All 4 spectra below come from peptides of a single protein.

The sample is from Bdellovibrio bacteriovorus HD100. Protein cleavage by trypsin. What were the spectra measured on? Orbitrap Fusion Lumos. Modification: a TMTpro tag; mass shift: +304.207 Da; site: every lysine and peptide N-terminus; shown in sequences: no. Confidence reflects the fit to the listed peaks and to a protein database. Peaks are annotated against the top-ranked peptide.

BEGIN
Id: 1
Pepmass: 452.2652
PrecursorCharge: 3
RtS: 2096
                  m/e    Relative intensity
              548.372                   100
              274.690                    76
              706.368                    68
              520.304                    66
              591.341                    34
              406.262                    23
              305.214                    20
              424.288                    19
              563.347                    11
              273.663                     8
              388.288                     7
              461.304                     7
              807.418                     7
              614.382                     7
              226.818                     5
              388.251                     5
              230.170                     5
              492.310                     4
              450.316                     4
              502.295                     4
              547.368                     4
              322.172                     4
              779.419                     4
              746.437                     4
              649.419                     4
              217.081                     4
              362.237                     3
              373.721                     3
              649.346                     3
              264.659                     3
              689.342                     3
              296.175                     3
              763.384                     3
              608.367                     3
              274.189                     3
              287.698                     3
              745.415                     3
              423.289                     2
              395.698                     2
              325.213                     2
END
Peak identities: y2 +PK 548.372 | y2(2+) 274.690 | y3 +T 649.419 | y3(2+) 325.213 | b1 +T 406.262 | b2 +N 520.304 | b3 +A 591.341 | b4 +D 706.368 | b5 +T 807.418 | y4-18 746.437 | y4-18(2+) 373.721 | b2-18 502.295 | b4-17 689.342 | a2 492.310 | a3 563.347 | a5 779.419 | int(DT) 217.081 | cleaved tag 305.214
Candidate: TNADTPK
Assignment confidence: 98%

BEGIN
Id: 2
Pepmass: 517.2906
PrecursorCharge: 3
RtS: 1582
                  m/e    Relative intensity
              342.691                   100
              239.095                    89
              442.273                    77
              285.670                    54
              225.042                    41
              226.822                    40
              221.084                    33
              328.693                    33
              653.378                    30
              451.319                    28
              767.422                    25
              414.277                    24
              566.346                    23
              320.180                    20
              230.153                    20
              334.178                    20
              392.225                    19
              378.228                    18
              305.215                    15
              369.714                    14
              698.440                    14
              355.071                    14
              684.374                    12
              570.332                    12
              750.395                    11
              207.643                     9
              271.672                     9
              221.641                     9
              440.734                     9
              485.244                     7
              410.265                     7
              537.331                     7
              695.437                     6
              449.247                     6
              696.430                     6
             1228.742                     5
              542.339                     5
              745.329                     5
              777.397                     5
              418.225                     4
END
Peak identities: y1 +K 451.319 | y2 +D 566.346 | y3 +S 653.378 | y4 +N 767.422 | b1 +H 442.273 | b1(2+) 221.641 | b2 +Q 570.332 | b2(2+) 285.670 | b3 +N 684.374 | b3(2+) 342.691 | b4(2+) +V 392.225 | b5(2+) +N 449.247 | y4-17 750.395 | b3-17(2+) 334.178 | b5-17(2+) 440.734 | a1 414.277 | a2 542.339 | cleaved tag 305.215
Candidate: HQNVNSDK
Assignment confidence: 99%

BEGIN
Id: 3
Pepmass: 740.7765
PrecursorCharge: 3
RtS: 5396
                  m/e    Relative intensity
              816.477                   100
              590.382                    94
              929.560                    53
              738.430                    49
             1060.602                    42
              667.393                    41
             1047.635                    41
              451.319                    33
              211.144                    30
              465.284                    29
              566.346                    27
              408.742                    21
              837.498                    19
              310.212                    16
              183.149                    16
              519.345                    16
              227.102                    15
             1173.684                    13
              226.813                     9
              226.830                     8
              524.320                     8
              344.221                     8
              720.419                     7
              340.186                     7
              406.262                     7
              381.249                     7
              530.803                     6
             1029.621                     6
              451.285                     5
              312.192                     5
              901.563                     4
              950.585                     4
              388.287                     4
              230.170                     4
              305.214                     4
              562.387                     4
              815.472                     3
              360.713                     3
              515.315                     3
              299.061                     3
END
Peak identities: y1 +K 451.319 | y2 +D 566.346 | y3 +T 667.393 | y4 +A 738.430 | y5 +V 837.498 | y6 +L 950.585 | y7 +P 1047.635 | y7(2+) 524.320 | b1 +T 406.262 | b2 +L 519.345 | b3 +A 590.382 | b5 +PE 816.477 | b6 +I 929.560 | b7 +M 1060.602 | b8 +I 1173.684 | y4-18 720.419 | y4-18(2+) 360.713 | y7-18 1029.621 | y7-18(2+) 515.315 | a3 562.387 | a6 901.563 | int(IP-28) 183.149 | int(IP) 211.144 | int(PE) 227.102 | int(PLV) 310.212 | int(PEI) 340.186 | int(PLVA) 381.249 | cleaved tag 305.214
Candidate: TLAPEIMIPLVATDK
Assignment confidence: 99%

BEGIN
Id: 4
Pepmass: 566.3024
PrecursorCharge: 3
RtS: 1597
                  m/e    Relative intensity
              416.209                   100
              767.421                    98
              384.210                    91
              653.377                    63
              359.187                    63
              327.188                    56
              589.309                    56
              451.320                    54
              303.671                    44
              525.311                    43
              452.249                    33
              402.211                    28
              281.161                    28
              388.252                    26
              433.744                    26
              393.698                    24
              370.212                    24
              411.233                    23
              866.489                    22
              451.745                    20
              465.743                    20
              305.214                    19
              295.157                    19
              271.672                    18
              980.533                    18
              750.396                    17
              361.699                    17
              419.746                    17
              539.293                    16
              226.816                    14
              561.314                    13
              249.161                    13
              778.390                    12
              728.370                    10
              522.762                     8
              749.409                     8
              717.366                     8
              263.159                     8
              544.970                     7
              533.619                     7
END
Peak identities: y1 +K 451.320 | y3 +SD 653.377 | y4 +N 767.421 | y4(2+) 384.210 | y5 +V 866.489 | y5(2+) 433.744 | y6 +N 980.533 | b1 +M(ox) 452.249 | b2 +H 589.309 | b2(2+) 295.157 | b3 +Q 717.366 | b3(2+) 359.187 | b4(2+) +N 416.209 | b5(2+) +V 465.743 | b6(2+) +N 522.762 | y4-18 749.409 | y4-17 750.396 | b2-64 525.311 | a2 561.314 | p-64(3+) 544.970 | cleaved tag 305.214
Candidate: M(ox)HQNVNSDK
Assignment confidence: 99%

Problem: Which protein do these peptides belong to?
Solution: Pyruvate, phosphate dikinase (ppdK, Q6MNT6).

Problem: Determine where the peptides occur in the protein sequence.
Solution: MHQNVNSDK (1-9), HQNVNSDK (2-9), TNADTPK (565-571), TLAPEIMIPLVATDK (724-738).

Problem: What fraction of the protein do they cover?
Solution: The peptides include 31 of the 903 residues of the protein (3%).